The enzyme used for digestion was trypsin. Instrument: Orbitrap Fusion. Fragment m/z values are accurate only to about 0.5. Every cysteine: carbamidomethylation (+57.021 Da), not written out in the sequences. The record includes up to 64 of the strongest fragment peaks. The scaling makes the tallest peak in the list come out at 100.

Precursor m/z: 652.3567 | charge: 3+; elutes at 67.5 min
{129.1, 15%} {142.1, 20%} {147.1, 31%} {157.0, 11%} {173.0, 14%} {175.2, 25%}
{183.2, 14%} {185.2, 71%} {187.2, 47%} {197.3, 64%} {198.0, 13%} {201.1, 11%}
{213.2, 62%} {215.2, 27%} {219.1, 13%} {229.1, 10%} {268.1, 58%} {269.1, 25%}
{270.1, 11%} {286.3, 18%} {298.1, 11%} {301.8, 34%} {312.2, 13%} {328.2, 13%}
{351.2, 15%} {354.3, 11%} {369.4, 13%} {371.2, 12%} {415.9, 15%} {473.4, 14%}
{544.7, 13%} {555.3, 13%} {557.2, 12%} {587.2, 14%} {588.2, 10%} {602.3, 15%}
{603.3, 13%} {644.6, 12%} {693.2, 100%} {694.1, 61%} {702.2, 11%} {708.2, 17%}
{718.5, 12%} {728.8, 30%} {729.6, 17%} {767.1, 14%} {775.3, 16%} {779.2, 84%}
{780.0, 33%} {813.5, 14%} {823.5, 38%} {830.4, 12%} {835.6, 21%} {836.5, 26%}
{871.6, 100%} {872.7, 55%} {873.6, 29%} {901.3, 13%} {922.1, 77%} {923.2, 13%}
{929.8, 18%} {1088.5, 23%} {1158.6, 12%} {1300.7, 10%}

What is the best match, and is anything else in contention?
- ITALTAPLSAADIDEAARR (prob. 99%)

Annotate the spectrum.
y1+ at 175.2 | y5+ at 602.3 | y5++ at 301.8 | y7+ at 830.4 | y7++ at 415.9 | y10++ at 544.7 | y12++ at 644.6 | y13++ at 693.2 | y14++ at 728.8 | y15++ at 779.2 | y16++ at 835.6 | b2+ at 215.2 | b3+ at 286.3 | y1-H2O+ at 157.0 | b3-H2O+ at 268.1 | a2+ at 187.2 | y4+ or y8++ at 473.4